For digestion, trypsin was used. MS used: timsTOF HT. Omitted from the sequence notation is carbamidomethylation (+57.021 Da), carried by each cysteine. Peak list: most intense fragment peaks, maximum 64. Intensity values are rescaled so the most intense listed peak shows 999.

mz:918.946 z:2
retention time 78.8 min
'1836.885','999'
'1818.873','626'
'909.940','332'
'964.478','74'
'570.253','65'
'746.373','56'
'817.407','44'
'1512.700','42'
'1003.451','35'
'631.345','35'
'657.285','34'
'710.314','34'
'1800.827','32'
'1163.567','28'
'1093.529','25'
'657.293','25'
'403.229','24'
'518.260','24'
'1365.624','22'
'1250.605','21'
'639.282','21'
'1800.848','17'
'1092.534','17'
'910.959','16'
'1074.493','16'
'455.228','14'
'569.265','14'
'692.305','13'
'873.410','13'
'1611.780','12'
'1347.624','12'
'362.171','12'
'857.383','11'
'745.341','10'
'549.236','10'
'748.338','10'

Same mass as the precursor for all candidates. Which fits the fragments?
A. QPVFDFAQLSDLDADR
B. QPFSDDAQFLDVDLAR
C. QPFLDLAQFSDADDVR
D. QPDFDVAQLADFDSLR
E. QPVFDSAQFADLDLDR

It is E, QPVFDSAQFADLDLDR. How many b and y ions match? 4 for A, 1 for B, 1 for C, 2 for D and 14 for E.

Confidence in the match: very strong, 99%
Peaks accounted for: 362.171 internal VFD | 403.229 y3 | 455.228 b4-NH3 | 518.260 y4 | 569.265 b5-H2O | 570.253 b5-NH3 | 631.345 y5 | 657.285 b6-NH3 | 745.341 b7 | 746.373 y6 | 748.338 y13-NH3(2+) | 817.407 y7 | 873.410 b8 | 909.940 p-H2O(2+) | 964.478 y8 | 1003.451 b9-NH3 | 1074.493 b10-NH3 | 1092.534 y9 | 1163.567 y10 | 1250.605 y11 | 1347.624 y12-H2O | 1365.624 y12 | 1512.700 y13 | 1611.780 y14 | 1836.885 p